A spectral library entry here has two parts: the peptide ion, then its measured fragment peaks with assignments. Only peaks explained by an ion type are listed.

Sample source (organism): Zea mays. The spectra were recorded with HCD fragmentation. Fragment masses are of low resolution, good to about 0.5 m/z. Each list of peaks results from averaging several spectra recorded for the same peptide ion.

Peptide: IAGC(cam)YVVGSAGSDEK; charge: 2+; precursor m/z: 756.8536
  mz 1328.64 intensity 11 [y13]
  mz 1112.58 intensity 18 [y11 isotope]
  mz 1111.56 intensity 36 [y11]
  mz 949.56 intensity 24 [y10 isotope]
  mz 948.56 intensity 51 [y10]
  mz 850.50 intensity 24 [y9 isotope]
  mz 849.49 intensity 86 [y9]
  mz 751.37 intensity 30 [y8 isotope]
  mz 750.41 intensity 100 [y8]
  mz 693.39 intensity 21 [y7]
  mz 664.40 intensity 11 [b6]
  mz 636.41 intensity 11 [a6 or y12^2+]
  mz 606.40 intensity 18 [y6]
  mz 565.31 intensity 9 [b5]
  mz 537.28 intensity 8 [a5]
  mz 535.32 intensity 19 [y5]
  mz 478.36 intensity 13 [y4]
  mz 460.30 intensity 8 [y4-H2O]
  mz 402.27 intensity 12 [b4]
  mz 391.26 intensity 10 [y3]
  mz 374.26 intensity 8 [a4 or y3-NH3]
  mz 276.22 intensity 13 [y2]
  mz 259.27 intensity 12 [y2-NH3]
  mz 258.27 intensity 11 [y2-H2O]
  mz 242.24 intensity 17 [b3]
  mz 185.21 intensity 21 [b2]
  mz 157.11 intensity 20 [a2]
  mz 147.14 intensity 12 [y1]
P(correct): 99%